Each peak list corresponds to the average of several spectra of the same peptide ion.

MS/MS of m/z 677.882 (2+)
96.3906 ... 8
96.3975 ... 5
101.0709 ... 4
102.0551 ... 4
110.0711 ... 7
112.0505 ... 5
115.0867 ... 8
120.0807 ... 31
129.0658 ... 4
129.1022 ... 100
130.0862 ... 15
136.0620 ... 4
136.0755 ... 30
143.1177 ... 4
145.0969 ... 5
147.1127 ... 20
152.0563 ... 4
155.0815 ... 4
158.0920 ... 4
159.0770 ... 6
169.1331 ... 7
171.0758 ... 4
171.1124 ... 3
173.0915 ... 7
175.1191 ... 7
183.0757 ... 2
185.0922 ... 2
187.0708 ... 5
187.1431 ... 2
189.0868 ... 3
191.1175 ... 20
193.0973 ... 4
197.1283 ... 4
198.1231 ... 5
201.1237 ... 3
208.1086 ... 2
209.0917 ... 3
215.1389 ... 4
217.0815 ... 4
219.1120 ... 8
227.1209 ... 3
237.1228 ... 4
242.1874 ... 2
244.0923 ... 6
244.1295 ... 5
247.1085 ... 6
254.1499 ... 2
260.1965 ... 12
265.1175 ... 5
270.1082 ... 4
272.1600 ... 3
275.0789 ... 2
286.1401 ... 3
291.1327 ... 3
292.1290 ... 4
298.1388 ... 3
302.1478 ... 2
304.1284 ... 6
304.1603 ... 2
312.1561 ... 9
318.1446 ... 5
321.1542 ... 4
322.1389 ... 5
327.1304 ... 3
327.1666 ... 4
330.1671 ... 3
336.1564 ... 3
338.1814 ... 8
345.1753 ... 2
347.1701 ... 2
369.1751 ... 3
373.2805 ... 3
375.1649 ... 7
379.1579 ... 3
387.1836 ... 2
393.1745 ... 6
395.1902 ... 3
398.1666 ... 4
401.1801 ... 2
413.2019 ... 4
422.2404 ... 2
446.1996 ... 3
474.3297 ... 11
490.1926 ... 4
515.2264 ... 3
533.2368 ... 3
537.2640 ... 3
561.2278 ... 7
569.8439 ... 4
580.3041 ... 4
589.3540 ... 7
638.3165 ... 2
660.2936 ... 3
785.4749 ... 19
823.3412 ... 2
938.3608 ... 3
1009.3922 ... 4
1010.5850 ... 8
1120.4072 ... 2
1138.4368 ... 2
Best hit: TDKPQPVN[Deamidated]TLLK (high)
Modifications: deamidation on N8
Elemental formula: C60H103N15O20
Matched intensity: 35%
Cleavages seen: 8 of 11
Order not fixed by the main ion series: T1-D2, P4-Q5, P6-V7
Annotated peaks: 147.1127: y1, 260.1965: y2, 373.2805: y3, 474.3297: y4, 589.3540: y5, 785.4749: y7, 1010.5850: y9, 569.8439: y10 2+, 217.0815: b2, 345.1753: b3, 129.1022: y1-H2O, 130.0862: y1-NH3, 242.1874: y2-H2O, 327.1666: b3-H2O, 189.0868: a2, 101.0709: Q immonium

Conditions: The sample was taken from Escherichia coli. Fragmented by HCD.